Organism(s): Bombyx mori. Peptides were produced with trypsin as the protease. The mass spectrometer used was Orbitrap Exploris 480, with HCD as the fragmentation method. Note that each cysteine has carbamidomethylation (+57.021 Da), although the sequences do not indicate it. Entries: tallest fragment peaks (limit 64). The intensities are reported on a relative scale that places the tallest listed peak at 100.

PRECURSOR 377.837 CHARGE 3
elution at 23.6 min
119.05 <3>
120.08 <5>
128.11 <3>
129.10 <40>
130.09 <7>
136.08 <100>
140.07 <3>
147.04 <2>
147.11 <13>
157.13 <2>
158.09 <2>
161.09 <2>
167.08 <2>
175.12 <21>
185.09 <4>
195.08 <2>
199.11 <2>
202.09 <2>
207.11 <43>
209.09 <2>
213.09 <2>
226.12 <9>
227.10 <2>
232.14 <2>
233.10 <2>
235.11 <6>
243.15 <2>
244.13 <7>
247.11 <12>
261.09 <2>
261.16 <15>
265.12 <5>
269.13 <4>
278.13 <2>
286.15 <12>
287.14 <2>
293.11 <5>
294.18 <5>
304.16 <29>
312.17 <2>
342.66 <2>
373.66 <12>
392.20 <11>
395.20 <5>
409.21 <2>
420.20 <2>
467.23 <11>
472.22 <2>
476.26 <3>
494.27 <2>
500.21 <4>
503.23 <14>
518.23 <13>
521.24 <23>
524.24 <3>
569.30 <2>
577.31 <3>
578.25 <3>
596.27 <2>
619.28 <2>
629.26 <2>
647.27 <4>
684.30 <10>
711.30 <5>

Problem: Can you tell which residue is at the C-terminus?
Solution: The residue is arginine (R).

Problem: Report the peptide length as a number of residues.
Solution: 8 residues.

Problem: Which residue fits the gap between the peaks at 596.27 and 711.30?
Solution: The gap equals 115.03 and corresponds to aspartate (D), which has a residue mass of 115.03.

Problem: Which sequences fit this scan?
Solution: EYKDEYER - high, 99%

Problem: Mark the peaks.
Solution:
136.08 → Imm-Y
158.09 → y1-NH3
175.12 → y1
244.13 → internal KD
265.12 → a2
286.15 → y2-H2O
287.14 → y2-NH3
293.11 → b2
304.16 → y2
420.20 → y6++
467.23 → y3
518.23 → b4-H2O
596.27 → y4
647.27 → b5-H2O
711.30 → y5